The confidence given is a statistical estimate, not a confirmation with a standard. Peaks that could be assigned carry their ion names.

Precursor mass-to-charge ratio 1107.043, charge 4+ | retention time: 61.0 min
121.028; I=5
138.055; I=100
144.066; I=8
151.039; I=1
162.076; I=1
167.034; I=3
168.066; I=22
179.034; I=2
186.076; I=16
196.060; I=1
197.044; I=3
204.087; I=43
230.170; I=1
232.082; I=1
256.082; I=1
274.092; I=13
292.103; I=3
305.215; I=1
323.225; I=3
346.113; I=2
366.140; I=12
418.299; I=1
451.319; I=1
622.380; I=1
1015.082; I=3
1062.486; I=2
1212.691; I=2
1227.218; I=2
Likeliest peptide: none found

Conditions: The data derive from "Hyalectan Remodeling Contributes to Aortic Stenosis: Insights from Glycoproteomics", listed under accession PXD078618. This one is from Homo sapiens. Glycoproteomic profiling of human aortic valve leaflets to study extracellular matrix and proteoglycan (hyalectan) remodeling in calcific aortic valve disease. Control valves from transplant donors were compared with noncalcified and calcified regions of diseased valves, multiplexed by TMTpro labelling with a pooled reference channel. Guanidine HCl extracts of valve leaflets; reduction, alkylation, trypsin/LysC digestion, C18 cleanup, TMTpro 16plex labelling, HILIC-Z glycopeptide enrichment into 16 fractions; nanoLC C18 on Orbitrap Ascend with HCD-alt-EThcD. The sample: material: aortic valve leaflet; extract: guanidine HCl extract, glycopeptide enriched (HILIC-Z); multiplexed groups: control valve, noncalcified and calcified regions of diseased valve, pooled reference. The proteins underwent trypsin digestion. Instrument: Orbitrap Ascend (fragmentation by HCD).